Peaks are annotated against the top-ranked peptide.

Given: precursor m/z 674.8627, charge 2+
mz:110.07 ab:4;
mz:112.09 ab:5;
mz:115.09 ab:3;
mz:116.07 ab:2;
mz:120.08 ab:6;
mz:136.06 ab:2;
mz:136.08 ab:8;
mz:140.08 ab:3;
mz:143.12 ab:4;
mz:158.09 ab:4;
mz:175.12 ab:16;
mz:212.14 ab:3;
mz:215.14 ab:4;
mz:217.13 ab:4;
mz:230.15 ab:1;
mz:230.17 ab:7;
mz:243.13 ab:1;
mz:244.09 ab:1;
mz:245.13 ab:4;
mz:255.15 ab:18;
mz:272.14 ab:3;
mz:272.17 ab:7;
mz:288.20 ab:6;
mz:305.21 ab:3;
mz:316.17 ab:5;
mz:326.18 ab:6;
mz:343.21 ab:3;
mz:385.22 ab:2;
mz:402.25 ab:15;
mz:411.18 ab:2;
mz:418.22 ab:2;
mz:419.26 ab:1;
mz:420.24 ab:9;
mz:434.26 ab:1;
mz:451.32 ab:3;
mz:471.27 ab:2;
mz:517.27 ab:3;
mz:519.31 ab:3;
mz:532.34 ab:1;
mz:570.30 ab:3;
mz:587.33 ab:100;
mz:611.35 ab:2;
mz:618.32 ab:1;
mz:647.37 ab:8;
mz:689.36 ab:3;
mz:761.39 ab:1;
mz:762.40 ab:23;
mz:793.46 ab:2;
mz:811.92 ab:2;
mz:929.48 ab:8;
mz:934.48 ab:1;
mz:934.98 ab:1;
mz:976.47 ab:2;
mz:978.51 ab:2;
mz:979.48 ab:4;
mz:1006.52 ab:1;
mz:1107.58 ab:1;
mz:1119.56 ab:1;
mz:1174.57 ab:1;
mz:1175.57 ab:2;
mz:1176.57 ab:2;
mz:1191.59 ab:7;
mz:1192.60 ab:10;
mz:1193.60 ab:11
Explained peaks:
y1 +R 175.12
y2 +P 272.17
y3 +A 343.21
y5 +PF 587.33
y8 +VQD 929.48
b1 +[TMTpro]-D 420.24
b2 +V 519.31
b3 +Q 647.37
b4 +D 762.40
b6 +PF 1006.52
y1-NH3 158.09
y2-NH3 255.15
y3-NH3 326.18
y5-NH3 570.30
int PF-CO 217.13
int QD 244.09
int PF 245.13
int PFA 316.17
imm(R-NH3) 112.09
imm(F) 120.08
tag ion 305.21
Best match: [TMTpro]-DVQDPFAPR
Conf.: 99%
Runners-up: none found
PTMs: a TMTpro tag on the N-terminus; Molecular formula: C54[13C]7H94N14[15N]2O18; Theoretical neutral mass: 1347.7108 Da; Precursor error: +0.1 ppm; Backbone bonds with an ion: 7 of 8; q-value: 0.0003

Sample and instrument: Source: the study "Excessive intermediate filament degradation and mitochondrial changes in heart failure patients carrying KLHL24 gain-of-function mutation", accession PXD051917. Sample from Homo sapiens. Cardiomyocytes were lysed in SDS, reduced, alkylated, digested with trypsin, labelled with TMTpro, pooled and split into 20 high-pH fractions. FFPE heart tissue was digested label-free. Both were run on nanoLC C18 with Orbitrap Exploris 480 DDA. Peptides were produced with trypsin as the protease. The peptide ions were fragmented by HCD; the mass spectrometer was Orbitrap Exploris 480.